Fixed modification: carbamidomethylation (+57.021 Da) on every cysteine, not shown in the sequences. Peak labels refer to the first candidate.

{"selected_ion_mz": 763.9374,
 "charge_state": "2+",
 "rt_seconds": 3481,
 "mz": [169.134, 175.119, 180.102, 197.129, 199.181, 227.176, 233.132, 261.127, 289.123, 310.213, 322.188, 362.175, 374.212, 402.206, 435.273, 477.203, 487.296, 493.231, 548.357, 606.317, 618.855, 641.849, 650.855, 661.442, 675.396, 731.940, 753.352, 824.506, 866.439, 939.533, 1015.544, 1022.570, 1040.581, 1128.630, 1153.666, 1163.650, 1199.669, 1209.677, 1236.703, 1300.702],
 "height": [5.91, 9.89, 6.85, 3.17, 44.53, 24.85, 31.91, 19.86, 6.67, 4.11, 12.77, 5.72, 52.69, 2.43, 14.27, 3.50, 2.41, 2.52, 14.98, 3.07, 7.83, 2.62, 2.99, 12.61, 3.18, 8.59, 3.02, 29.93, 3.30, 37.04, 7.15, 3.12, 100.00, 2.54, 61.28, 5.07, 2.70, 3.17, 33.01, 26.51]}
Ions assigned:
* 175.119 = y1 +R
* 322.188 = y2 +F
* 435.273 = y3 +L
* 548.357 = y4 +L
* 661.442 = y5 +L
* 824.506 = y6 +Y
* 939.533 = y7 +D
* 1040.581 = y8 +T
* 1153.666 = y9 +I
* 1300.702 = y10 +M(ox)
* 650.855 = y10^2
* 227.176 = b2 +LI
* 374.212 = b3 +M(ox)
* 487.296 = b4 +I
* 866.439 = b7 +TDY
* 1022.570 = y8-18
* 1236.703 = y10-64
* 618.855 = y10-64^2
* 641.849 = y10-18^2
* 310.213 = b3-64
* 199.181 = a2
* 731.940 = p-64^2
* 233.132 = internal-IM(ox)-28
* 261.127 = internal-IM(ox)
* 362.175 = internal-M(ox)IT
* 477.203 = internal-M(ox)ITD
* 493.231 = internal-ITDY
Top candidate: LIM(ox)ITDYLLLFR [very strong]
Elemental formula: C73H119N15O18S | Explained intensity: 91% | Observed mass: 1525.860 Da

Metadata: The sample derives from Homo sapiens. Sample conditions: strain: HepG2; material: cells; genotype: ectopic expression of FLAG-tagged insulin receptor; extract: anti-FLAG immunoprecipitation of insulin receptor, on-bead trypsin digest. The enzyme used for digestion was trypsin. Note that the data were acquired on Orbitrap Fusion Lumos with HCD fragmentation.